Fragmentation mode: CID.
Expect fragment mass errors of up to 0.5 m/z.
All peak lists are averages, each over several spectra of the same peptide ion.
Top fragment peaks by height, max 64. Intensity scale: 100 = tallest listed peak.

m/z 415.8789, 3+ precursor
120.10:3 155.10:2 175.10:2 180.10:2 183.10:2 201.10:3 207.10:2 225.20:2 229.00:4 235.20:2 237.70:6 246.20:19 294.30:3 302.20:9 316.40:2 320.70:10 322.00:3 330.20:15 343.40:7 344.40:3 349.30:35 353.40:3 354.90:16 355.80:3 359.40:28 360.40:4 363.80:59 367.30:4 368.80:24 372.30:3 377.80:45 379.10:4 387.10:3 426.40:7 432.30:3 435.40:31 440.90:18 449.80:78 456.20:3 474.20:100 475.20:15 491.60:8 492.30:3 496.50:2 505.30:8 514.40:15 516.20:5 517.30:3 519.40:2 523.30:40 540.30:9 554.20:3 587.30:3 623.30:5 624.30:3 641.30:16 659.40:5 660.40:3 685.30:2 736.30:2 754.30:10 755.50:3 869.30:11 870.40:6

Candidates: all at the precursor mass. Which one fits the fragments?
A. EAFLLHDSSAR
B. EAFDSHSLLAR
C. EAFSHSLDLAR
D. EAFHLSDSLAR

C, sequence EAFSHSLDLAR. Matched b and y ions per candidate: 6 for A, 8 for B, 15 for C and 9 for D.

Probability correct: 99%
Fragment annotation: 120.10 -> imm(F), 175.10 -> y1, 201.10 -> b2, 246.20 -> y2, 330.20 -> b6++ or b3-H2O, 349.30 -> y9+++, 359.40 -> y3, 360.40 -> y3 iso1, 377.80 -> b7-H2O++, 435.40 -> b4, 440.90 -> y8-H2O++, 449.80 -> y8++, 474.20 -> y4, 475.20 -> y4 iso1, 514.40 -> y9-H2O++, 523.30 -> y9++, 587.30 -> y5, 641.30 -> b6-H2O, 659.40 -> b6, 660.40 -> b6 iso1